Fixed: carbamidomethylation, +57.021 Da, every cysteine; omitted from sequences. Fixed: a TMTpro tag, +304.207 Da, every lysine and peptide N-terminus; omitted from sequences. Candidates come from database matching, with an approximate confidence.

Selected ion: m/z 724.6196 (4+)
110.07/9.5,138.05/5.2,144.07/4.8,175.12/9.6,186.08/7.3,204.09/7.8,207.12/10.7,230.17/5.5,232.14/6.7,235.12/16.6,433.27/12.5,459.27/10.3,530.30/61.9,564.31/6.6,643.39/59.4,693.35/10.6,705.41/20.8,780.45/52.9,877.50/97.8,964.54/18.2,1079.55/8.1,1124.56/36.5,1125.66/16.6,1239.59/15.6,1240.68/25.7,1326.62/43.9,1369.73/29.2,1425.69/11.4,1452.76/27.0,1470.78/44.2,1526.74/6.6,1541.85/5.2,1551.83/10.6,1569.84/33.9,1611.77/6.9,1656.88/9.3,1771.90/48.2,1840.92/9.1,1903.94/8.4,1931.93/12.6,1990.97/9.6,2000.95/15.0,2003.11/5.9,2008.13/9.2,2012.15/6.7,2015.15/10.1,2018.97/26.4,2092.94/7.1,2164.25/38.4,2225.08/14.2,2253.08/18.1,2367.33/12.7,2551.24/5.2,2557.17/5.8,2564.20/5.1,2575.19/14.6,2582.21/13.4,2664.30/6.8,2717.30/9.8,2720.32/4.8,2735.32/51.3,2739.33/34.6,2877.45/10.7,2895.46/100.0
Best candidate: QMEKDETVSDCSPHIANIGR
Certainty: secure
Close rivals: none
Mods: only the fixed ones
Elemental formula: C108[13C]14H201N31[15N]4O41S2
Mass error: -0.6 ppm
Backbone bonds with an ion: 19 of 19
Protein match: F-actin-capping protein subunit beta (Capzb, Q5XI32)
Matched peaks: 110.07 (immonium H), 175.12 (y1), 207.12 (internal PH-CO), 232.14 (y2), 235.12 (internal PH), 433.27 (b1), 459.27 (y4), 530.30 (y5), 564.31 (b2), 643.39 (y6), 693.35 (b3), 780.45 (y7), 877.50 (y8), 964.54 (y9), 1124.56 (y10), 1125.66 (b4), 1239.59 (y11), 1240.68 (b5), 1326.62 (y12), 1369.73 (b6), 1425.69 (y13), 1452.76 (b7-H2O), 1470.78 (b7), 1526.74 (y14), 1541.85 (a8), 1551.83 (b8-H2O), 1569.84 (b8), 1656.88 (b9), 1771.90 (b10), 1903.94 (a11), 1931.93 (b11), 1990.97 (a12), 2000.95 (b12-H2O), 2018.97 (b12), 2225.08 (a14), 2253.08 (b14), 2551.24 (b17), 2895.46 (prec)

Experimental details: Species: Rattus norvegicus. Enzyme: trypsin. Analysis was carried out on Q Exactive HF.